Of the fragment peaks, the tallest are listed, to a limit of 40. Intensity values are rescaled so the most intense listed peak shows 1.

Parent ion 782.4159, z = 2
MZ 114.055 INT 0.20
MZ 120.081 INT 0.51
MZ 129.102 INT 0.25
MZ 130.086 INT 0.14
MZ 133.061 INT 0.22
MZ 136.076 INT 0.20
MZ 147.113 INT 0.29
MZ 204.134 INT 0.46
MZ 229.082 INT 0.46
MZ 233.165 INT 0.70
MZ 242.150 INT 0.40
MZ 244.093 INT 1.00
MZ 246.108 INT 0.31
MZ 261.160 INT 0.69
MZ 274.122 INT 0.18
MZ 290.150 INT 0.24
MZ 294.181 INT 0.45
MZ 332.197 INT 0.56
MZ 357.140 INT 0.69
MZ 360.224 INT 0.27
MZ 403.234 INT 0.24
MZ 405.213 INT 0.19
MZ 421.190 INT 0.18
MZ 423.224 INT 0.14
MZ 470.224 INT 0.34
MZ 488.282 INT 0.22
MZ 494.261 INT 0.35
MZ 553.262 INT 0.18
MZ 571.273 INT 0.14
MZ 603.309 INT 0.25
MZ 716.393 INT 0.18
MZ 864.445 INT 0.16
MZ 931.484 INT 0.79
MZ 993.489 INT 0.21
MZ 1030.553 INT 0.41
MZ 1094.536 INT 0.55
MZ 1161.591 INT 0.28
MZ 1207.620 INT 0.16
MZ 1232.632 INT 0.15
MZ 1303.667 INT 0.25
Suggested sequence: IFAAMVSQLDQGVGK [99%]
PTMs: none | Molecular formula: C69H114N18O21S | Monoisotopic mass: 1562.8127 Da | Bonds covered: 11 of 14 | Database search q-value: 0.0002 | Source protein: Sulfatase N-terminal domain-containing protein (PLOB_00043417, A0ABN8PGX6) | Residues: 210-224 | Taxon: Porites lobata | Observed mass: 1562.817 Da | Stretches of unproven order: I1-F2, S7-Q8, G12-V13
Ion assignments:
147.113  y1
204.134  y2
360.224  y4
488.282  y5
603.309  y6
716.393  y7
931.484  y9
1030.553  y10
1161.591  y11
1232.632  y12
1303.667  y13
261.160  b2
332.197  b3
403.234  b4
129.102  y1-H2O
130.086  y1-NH3
233.165  a2
242.150  internal QL
244.093  internal DQ
274.122  internal AAM
290.150  internal FAA
421.190  internal FAAM
120.081  immonium F

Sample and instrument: Sample species: Porites lobata. Reciprocal transplant experiment with lobe coral colonies from a polluted nearshore site and a less polluted offshore site, testing whether the populations are locally adapted. Fragments of three colonies per population were back- or cross-transplanted for 30 days (4 origin-by-site treatments) and the coral host proteome was compared. Recorded for this sample: material: coral fragment; extract: host S9 post-mitochondrial protein fraction, tryptic digest. Digest: trypsin. Fragmentation: HCD; instrument: Q Exactive.